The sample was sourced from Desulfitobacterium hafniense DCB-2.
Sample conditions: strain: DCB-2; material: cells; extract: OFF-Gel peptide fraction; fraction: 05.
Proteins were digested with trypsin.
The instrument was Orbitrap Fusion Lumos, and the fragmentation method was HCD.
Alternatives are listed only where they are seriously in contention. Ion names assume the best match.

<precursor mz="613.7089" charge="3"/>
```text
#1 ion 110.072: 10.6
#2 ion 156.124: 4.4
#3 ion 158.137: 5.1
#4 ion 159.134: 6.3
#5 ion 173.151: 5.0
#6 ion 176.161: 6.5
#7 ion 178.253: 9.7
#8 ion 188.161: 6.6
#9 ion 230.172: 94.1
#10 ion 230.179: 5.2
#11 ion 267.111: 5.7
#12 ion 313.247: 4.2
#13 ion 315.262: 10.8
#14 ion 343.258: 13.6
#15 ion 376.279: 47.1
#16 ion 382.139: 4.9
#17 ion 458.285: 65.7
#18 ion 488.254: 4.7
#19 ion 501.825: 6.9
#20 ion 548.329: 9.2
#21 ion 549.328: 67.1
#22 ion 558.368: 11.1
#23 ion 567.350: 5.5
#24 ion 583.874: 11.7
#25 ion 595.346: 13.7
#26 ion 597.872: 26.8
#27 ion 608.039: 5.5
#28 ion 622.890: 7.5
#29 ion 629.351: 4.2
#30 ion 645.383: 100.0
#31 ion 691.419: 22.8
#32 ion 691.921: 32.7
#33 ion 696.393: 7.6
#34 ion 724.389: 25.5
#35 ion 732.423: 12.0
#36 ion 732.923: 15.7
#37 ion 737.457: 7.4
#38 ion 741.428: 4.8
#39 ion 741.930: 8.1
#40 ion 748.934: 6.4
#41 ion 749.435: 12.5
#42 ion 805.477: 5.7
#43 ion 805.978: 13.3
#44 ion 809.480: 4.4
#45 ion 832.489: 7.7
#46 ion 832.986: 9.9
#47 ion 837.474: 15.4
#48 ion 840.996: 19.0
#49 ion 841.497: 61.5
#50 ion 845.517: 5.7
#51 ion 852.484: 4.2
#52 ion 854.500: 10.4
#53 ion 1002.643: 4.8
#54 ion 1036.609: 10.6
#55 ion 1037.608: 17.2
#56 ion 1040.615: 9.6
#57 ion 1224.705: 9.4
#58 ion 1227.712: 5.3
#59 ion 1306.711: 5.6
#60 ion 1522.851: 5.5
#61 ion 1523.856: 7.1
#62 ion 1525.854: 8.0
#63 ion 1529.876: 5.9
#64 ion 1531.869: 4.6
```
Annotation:
110.072 imm(H)
230.172 intact tag
267.111 int HE
315.262 a1
343.258 b1
376.279 y1
382.139 int DHE
458.285 b2
501.825 y5^2
548.329 y3
558.368 y6^2
567.350 a3
595.346 b3
597.872 b6^2
608.039 p-NH3^3
622.890 y7^2
645.383 y4
691.419 y8^2
691.921 y8^2 M+1
696.393 a4
724.389 b4
732.423 b9^2
732.923 b9^2 M+1
737.457 int HELK[+229.1629]
748.934 y9^2
809.480 a5
837.474 b5
1002.643 y5
Best candidate: [+229.1629]-LDHELK[+229.1629]PGDK[+229.1629]
Estimated confidence: very high, 99%
Bond coverage: 8 of 9
Source protein: Cell division protein (Dhaf_2994, B8FYU4)
Position in protein: 456-465